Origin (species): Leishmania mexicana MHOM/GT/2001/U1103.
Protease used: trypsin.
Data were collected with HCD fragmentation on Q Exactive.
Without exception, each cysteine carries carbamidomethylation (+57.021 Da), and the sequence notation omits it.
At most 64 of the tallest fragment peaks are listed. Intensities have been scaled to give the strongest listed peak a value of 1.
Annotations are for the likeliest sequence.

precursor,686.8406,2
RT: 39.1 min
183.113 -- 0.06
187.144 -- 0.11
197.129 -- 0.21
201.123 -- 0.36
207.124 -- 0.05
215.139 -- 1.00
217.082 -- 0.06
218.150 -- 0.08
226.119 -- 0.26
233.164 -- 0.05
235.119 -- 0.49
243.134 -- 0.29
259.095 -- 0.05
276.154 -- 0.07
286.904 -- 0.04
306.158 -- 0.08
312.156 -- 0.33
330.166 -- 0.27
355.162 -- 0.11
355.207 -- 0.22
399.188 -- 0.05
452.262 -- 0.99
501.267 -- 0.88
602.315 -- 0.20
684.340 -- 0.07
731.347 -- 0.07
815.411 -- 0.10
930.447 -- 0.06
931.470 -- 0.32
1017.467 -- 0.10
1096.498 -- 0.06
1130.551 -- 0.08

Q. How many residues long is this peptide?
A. Length: 12 residues.

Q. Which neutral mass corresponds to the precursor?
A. Applying (m/z − 1.00728) × 2 yields 1371.667 Da.

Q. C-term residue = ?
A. Lysine, K.

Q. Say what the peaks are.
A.
* 215.139 = a2
* 452.262 = y4
* 235.119 = internal PH
* 201.123 = y2-NH3
* 243.134 = b2
* 355.207 = y3
* 1017.467 = y9
* 815.411 = y7
* 1130.551 = y10
* 218.150 = y2
* 306.158 = internal PHA
* 217.082 = internal DT
* 207.124 = internal PH-CO

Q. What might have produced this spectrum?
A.
- EILSDTFDPHAK: firm